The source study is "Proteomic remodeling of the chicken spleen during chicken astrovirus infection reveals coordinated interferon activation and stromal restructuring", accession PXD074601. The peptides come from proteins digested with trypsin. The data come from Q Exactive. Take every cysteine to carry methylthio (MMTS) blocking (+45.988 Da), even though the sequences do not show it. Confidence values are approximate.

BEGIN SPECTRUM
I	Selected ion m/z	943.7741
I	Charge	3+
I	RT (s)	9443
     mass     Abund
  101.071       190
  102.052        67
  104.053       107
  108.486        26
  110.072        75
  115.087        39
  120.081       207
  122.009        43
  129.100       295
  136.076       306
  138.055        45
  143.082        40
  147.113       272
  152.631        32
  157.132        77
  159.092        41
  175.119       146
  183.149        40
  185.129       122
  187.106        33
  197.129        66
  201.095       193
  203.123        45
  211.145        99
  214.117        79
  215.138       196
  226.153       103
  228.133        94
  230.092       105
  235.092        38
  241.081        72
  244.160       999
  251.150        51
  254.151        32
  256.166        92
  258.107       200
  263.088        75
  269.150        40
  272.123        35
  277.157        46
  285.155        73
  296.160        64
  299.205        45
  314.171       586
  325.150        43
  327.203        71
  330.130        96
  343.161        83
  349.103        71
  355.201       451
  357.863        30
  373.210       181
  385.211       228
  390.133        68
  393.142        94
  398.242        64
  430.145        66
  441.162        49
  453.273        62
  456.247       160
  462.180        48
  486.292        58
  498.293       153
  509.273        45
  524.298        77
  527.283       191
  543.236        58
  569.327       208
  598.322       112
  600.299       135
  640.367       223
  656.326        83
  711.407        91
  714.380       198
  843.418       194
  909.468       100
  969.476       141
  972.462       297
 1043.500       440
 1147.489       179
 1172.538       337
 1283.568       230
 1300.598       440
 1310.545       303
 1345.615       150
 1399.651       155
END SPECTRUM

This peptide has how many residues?
The peptide has 26 residues.

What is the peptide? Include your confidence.
LEALAAAAEEMENSVQEAEENNIEPK (confidence 98%)

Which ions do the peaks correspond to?
| m/z | ion |
|---|---|
| 101.071 | immonium Q |
| 104.053 | immonium M |
| 115.087 | int(AA-CO) |
| 143.082 | int(AA) |
| 147.113 | y1 |
| 157.132 | int(AL-CO) |
| 185.129 | int(AL) |
| 187.106 | y3++ |
| 214.117 | int(AAA) |
| 215.138 | a2 |
| 226.153 | y2-H2O |
| 228.133 | int(VQ) |
| 256.166 | int(ALA) |
| 258.107 | int(QE) |
| 272.123 | int(AAE) |
| 285.155 | int(AAAA) |
| 296.160 | b3-H2O |
| 314.171 | b3 |
| 327.203 | int(ALAA) |
| 330.130 | int(AEE) |
| 343.161 | int(AAAE) |
| 355.201 | y3-H2O |
| 373.210 | y3 |
| 385.211 | int(EALA) |
| 390.133 | int(EEM) |
| 486.292 | y4 |
| 498.293 | b5 |
| 569.327 | b6 |
| 640.367 | b7 |
| 711.407 | b8 |
| 714.380 | y6 |
| 843.418 | y7 |
| 969.476 | b10 |
| 972.462 | y8 |
| 1043.500 | y9 |
| 1172.538 | y10 |
| 1283.568 | y11-NH3 |
| 1300.598 | y11 |
| 1399.651 | y12 |

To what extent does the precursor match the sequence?
Against the calculated m/z of 943.7747, the error is -0.6 ppm.

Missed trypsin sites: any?
No.

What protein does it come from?
Nucleolar protein 56 (NOP56, A0A8V0XR62), residues 454 to 479.

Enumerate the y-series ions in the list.
y1, y3, y4, y6, y7, y8, y9, y10, y11 and y12.